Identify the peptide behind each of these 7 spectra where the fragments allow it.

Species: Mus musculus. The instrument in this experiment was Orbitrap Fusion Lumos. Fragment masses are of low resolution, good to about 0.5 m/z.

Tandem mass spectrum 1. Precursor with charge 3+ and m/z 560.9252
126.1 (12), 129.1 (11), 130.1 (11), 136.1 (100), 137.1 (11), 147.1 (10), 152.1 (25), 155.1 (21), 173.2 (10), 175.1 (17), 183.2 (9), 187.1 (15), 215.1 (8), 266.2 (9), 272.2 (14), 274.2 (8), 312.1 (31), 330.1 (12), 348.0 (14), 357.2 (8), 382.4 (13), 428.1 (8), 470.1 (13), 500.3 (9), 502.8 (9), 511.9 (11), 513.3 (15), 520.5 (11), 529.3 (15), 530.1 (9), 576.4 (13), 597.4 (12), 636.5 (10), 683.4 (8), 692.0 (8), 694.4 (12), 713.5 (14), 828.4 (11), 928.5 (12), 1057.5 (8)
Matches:
1) S[+79.9663]LETLTQDHSNTVR, probability 80%
2) SLET[+79.9663]LTQDHSNTVR, probability 15%
Fragment assignments, assuming the first:
175.1 → y1
274.2 → y2
576.4 → y5
713.5 → y6
828.4 → y7
1057.5 → y9
529.3 → y9++
636.5 → y11++
692.0 → y12-H2O++
183.2 → b2-H3PO4
312.1 → b3-H3PO4

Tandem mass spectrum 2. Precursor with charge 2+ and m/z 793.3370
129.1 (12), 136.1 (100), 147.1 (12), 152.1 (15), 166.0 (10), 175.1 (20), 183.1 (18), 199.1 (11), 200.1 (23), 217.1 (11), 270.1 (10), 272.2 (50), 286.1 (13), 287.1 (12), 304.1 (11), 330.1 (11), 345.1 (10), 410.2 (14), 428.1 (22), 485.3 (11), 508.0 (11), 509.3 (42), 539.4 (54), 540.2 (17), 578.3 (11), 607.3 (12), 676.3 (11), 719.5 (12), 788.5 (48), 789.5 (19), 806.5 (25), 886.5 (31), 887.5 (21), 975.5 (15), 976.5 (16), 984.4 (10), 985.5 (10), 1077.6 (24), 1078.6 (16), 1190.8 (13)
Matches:
1) AQSSEVPLS[+79.9663]PAS[+79.9663]PR, probability 98%
Formula: C60H102N18O28P2; Bond coverage: 6 of 13
Fragment assignments:
175.1 → y1
272.2 → y2
607.3 → y5
984.4 → y8
200.1 → b2
287.1 → b3
509.3 → y5-H3PO4
676.3 → y6-H3PO4
886.5 → y8-H3PO4
985.5 → y9-H3PO4
183.1 → b2-NH3
270.1 → b3-NH3
485.3 → b5-H2O

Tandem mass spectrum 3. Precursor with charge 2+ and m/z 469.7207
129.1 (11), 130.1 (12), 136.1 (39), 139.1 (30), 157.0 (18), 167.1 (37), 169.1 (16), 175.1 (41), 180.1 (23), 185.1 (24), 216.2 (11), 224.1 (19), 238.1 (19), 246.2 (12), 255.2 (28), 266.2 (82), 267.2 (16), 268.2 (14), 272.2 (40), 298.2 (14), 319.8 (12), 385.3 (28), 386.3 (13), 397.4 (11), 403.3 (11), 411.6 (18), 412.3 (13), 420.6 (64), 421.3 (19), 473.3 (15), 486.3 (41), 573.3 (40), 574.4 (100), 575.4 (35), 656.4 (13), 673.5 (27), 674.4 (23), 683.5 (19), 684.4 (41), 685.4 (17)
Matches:
1) S[+79.9663]PTSTLPR, probability 99%
Formula: C36H64N11O16P; Bond coverage: 6 of 7
Fragment assignments:
175.1 → y1
272.2 → y2
385.3 → y3
486.3 → y4
573.3 → y5
674.4 → y6
157.0 → y1-H2O
255.2 → y2-NH3
656.4 → y6-H2O
167.1 → b2-H3PO4
420.6 → prec-H3PO4++

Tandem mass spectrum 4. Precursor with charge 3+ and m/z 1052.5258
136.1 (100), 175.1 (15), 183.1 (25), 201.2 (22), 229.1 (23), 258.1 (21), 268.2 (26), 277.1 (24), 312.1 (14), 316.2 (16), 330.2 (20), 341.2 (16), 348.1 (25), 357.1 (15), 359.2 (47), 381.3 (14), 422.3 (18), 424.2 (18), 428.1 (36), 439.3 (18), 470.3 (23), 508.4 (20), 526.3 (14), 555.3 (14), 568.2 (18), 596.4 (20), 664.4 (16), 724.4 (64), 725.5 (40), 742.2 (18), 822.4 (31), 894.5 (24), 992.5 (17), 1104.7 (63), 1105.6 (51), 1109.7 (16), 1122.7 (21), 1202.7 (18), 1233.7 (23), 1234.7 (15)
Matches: unknown

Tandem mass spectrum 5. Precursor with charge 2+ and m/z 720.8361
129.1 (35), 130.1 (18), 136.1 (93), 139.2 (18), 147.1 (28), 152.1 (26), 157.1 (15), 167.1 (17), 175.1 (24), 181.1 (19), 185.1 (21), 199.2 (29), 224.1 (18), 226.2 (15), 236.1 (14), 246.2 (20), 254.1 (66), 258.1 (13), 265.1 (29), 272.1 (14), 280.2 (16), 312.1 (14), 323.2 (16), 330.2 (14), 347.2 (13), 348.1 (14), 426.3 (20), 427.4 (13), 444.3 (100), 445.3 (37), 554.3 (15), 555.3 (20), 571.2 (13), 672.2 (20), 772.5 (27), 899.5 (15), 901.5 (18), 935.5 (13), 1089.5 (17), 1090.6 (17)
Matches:
1) S[+79.9663]PSSTESLQPTVK, probability 80%
2) SPS[+79.9663]STESLQPTVK, probability 10%
3) SPSS[+79.9663]TESLQPTVK, probability 5%
Fragment assignments, assuming the first:
147.1 → y1
246.2 → y2
347.2 → y3
444.3 → y4
772.5 → y7
901.5 → y8
1089.5 → y10
265.1 → b2
129.1 → y1-H2O
426.3 → y4-H2O
555.3 → y5-NH3
167.1 → b2-H3PO4
254.1 → b3-H3PO4
571.2 → b6-H3PO4
899.5 → b9-H3PO4
672.2 → prec-H3PO4++
445.3 → y4 isotope

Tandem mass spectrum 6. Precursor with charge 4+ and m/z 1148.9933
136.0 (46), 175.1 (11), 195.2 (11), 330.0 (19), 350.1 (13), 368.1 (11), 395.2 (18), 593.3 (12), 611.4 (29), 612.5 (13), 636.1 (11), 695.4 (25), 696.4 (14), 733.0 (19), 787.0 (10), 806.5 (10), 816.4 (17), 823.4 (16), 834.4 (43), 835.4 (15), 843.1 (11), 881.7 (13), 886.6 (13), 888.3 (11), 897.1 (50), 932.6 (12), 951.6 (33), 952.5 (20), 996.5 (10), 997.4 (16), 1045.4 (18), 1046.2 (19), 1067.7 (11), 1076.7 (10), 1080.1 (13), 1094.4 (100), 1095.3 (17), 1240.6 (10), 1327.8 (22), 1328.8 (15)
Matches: not identified

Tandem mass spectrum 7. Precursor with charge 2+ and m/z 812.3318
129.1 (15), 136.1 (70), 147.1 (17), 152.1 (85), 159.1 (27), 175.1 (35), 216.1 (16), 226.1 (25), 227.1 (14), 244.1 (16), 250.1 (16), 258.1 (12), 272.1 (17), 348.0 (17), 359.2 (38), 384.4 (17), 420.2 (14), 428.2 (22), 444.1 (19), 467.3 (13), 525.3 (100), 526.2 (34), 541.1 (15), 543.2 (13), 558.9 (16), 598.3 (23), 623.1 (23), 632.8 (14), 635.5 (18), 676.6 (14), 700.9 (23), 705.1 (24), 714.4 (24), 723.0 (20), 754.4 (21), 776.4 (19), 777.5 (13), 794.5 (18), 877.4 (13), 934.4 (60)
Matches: not identified